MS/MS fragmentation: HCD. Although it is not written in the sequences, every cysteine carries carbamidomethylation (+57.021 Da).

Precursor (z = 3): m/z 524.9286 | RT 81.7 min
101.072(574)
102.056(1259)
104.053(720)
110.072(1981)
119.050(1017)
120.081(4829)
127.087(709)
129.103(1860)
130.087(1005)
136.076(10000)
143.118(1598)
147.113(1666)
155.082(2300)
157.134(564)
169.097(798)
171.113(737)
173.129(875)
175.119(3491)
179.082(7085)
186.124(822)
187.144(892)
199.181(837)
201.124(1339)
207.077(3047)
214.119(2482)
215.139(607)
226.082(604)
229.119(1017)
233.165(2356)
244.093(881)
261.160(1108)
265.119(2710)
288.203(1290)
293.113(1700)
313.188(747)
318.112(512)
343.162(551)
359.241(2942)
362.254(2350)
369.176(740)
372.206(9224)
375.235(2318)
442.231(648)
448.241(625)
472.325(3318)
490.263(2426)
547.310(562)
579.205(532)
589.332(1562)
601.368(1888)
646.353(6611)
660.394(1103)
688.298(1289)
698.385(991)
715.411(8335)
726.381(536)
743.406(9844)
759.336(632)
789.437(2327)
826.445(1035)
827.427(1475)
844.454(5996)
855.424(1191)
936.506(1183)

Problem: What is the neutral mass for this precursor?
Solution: The neutral mass is 1571.764 Da, from (m/z − 1.00728) × 3.

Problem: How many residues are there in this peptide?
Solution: Its length is 15 residues.

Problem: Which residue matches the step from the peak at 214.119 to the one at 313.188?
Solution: A residue mass of 99.068, that of valine (V), matches the observed gap of 99.069.

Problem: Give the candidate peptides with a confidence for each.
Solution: VNVEMDAAPGVDLSR (very strong)

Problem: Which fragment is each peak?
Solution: 743.406 [y7], 372.206 [y7++], 646.353 [y6], 175.119 [y1], 214.119 [b2], 490.263 [y4], 375.235 [y3], 589.332 [y5], 688.298 [b6], 102.056 [imm(E)], 186.124 [a2], 313.188 [b3], 369.176 [internal PGVD], 104.053 [imm(M)], 442.231 [b4], 759.336 [b7], 343.162 [internal NVE], 726.381 [y7-NH3], 318.112 [internal MDA]

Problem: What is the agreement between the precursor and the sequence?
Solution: Referenced to the computed m/z of 524.9277, the error is +1.7 ppm.

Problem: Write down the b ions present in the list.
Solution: b2, b3, b4, b6 and b7.

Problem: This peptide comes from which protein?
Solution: Keratin, type I cytoskeletal 14 (KRT14, P02533), residues 268 to 282; the same sequence is also encoded elsewhere (other genes: 1).

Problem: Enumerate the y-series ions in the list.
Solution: y1, y3, y4, y5, y6 and y7.